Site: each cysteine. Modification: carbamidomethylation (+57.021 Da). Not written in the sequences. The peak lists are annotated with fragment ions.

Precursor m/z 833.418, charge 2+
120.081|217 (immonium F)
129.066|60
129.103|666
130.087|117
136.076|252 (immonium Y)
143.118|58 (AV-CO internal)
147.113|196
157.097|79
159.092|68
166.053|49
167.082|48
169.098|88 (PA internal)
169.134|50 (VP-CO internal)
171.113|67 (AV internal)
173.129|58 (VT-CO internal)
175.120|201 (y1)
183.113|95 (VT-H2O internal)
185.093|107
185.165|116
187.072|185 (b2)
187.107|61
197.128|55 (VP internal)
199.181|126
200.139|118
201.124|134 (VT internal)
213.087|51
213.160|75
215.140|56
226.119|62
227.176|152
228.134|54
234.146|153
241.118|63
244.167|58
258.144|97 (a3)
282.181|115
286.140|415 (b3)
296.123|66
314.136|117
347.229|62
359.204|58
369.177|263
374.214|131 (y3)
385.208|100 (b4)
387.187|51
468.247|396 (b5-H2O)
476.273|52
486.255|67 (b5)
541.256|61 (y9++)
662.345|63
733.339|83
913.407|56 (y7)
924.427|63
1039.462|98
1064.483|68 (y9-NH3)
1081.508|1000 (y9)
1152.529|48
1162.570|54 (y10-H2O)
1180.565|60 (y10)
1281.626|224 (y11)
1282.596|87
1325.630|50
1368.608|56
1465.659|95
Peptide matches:
1. N[+0.9840]AVVTVPAYFNDAQR [0.98]
PTMs: deamidation on N1
Calculated mass: 1664.8158 Da
Bonds covered: 8 of 14
Species: Caenorhabditis elegans
Precursor neutral mass: 1664.821 Da
Residues the ladder does not order: N1-A2, P7-A8, Y9-D12, A13-Q14

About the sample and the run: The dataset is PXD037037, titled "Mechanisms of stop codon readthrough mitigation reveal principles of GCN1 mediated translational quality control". The study's record names Caenorhabditis elegans and Homo sapiens. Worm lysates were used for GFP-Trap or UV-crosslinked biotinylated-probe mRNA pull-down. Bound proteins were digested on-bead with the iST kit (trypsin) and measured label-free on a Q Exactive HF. The proteins were cleaved with trypsin. Instrument: Q Exactive HF (fragmentation by HCD).